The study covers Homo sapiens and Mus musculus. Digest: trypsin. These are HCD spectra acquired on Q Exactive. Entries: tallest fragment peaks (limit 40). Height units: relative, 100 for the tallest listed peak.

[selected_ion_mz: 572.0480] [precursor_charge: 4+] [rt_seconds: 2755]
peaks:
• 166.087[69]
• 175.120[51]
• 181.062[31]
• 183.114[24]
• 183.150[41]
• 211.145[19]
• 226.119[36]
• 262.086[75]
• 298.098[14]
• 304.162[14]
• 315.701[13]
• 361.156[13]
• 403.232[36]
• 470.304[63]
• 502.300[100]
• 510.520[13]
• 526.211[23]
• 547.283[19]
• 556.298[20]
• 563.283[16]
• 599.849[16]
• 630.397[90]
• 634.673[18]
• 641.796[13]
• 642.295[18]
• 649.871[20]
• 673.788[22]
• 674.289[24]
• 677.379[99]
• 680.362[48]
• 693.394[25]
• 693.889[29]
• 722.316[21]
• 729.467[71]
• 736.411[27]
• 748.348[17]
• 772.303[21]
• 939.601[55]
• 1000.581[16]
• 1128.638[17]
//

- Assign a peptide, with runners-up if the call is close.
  {"VM[Oxidation]HC[Carbamidomethyl]LDKSTEEPIVKVVER": "99%"}

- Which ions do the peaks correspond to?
  175.120,y1
183.114,b2-64
183.150,int. PI-28
211.145,int. PI
298.098,int. HC[Carbamidomethyl]
304.162,y2
315.701,y5^2
403.232,y3
470.304,y8^2
502.300,y4
510.520,y17^4
526.211,int. HC[Carbamidomethyl]LD
547.283,y18^4
630.397,y5
634.673,y16^3
649.871,y11^2
673.788,b11^2
674.289,b11^2+i
680.362,y17^3
693.394,y12^2
722.316,b12^2
729.467,y6
772.303,b6
939.601,y8